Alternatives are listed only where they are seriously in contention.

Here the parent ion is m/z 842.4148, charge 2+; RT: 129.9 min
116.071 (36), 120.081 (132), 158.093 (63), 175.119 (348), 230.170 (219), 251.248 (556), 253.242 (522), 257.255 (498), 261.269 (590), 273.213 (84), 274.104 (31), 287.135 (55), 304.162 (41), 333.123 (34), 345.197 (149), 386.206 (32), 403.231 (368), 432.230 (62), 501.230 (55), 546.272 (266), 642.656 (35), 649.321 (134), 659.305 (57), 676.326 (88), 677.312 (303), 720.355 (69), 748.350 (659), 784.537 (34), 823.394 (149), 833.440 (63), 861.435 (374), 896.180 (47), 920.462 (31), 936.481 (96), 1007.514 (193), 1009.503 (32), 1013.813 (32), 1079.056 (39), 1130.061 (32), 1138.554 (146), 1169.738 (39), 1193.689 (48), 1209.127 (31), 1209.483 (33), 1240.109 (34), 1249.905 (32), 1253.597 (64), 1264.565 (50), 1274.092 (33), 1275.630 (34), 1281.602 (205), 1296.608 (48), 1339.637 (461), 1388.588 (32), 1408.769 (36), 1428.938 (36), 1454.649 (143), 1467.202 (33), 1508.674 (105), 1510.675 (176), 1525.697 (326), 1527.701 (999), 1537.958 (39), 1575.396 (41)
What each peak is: 175.119: y1; 304.162: y2; 403.231: y3; 676.326: y6; 823.394: y7; 936.481: y8; 1007.514: y9; 1138.554: y10; 1339.637: y12; 345.197: b1; 432.230: b2; 546.272: b3; 677.312: b4; 748.350: b5; 861.435: b6; 1281.602: b10; 158.093: y1-NH3; 287.135: y2-NH3; 386.206: y3-NH3; 501.230: y4-NH3; 659.305: b4-H2O; 1264.565: b10-NH3; 649.321: a4; 720.355: a5; 833.440: a6; 1253.597: a10; 274.104: GTD internal; 333.123: SNM internal; 120.081: imm F; 230.170: intact tag
Ranked matches:
* (tmt)-DSNMALFGTDVER: near certain
PTMs: a TMT 6/10/11-plex tag on the N-terminus | Molecular formula: C68[13C]4H115N18[15N]O25S | Precursor mass error: +0.8 ppm | Share of listed intensity explained: 51% | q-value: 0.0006 | Source protein: Actin-modulator (MGAL_10B082711, A0A8B6HGI4) | Protein positions: 14-26 | Observed mass: 1682.815 Da | Residues whose order the peaks leave open: G8-D10

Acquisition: Taxon: Mytilus galloprovincialis. Sample details: run type: fraction series; material: gills; mixed conditions: control, solvent control (acetone) and TDCPP 10 µg/L at 7 and 28 days; extract: high pH reversed-phase peptide fraction; fraction: fraction 3. Protein cleavage by trypsin. Mass spectrometer used: LTQ Orbitrap Elite.